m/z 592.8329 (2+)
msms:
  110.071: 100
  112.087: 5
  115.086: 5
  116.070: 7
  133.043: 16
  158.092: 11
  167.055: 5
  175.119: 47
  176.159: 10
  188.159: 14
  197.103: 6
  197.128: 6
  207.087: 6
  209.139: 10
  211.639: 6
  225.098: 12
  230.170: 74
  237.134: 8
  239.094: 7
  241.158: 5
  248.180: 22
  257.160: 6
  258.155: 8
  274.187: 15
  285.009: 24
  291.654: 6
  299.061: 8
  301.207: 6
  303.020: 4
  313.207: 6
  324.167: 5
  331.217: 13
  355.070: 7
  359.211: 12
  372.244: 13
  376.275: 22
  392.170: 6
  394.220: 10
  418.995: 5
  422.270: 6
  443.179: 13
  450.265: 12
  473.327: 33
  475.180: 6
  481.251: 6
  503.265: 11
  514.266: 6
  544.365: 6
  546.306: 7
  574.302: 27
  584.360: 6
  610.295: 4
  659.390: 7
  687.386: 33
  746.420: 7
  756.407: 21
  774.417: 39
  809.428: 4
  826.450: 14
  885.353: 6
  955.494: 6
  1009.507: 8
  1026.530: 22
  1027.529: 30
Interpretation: (tmt)-EGSALSHVR, 0.99
Theoretical neutral mass: 1183.6512 Da
Cleavages seen: 7 of 8
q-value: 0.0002
Organism: Homo sapiens
Residues whose order the peaks leave open: G2-S3
Fragment ions: 110.07 = immonium H, 112.09 = immonium R-NH3, 158.09 = y1-NH3, 175.12 = y1, 197.10 = internal SH-CO, 207.09 = internal SH-H2O, 209.14 = internal HV-CO, 225.10 = internal SH, 230.17 = whole tag, 237.13 = internal HV, 257.16 = y2-NH3, 274.19 = y2, 324.17 = internal SHV, 331.22 = a1, 359.21 = b1, 394.22 = y3-NH3, 481.25 = y4-NH3, 503.27 = b3, 546.31 = a4, 574.30 = b4, 659.39 = a5, 687.39 = b5, 746.42 = a6, 756.41 = b6-H2O, 774.42 = b6, 809.43 = y8-NH3, 826.45 = y8

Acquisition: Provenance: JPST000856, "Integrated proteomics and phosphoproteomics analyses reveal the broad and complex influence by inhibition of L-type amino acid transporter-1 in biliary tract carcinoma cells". Species sampled: Homo sapiens. Four biliary tract cancer cell lines were treated with the LAT1-specific inhibitor JPH203 to examine changes in protein expression and phosphorylation signalling. Treated and control samples of each cell line were labelled with tandem mass tags and analysed as whole proteome and as IMAC-enriched phosphoproteome, each labelled set split into several fractions. Conditions of this sample: strain: KKU-100; material: biliary tract cancer cells; extract: whole proteome. Proteins were cut into peptides with trypsin. Note that the instrument was Q Exactive.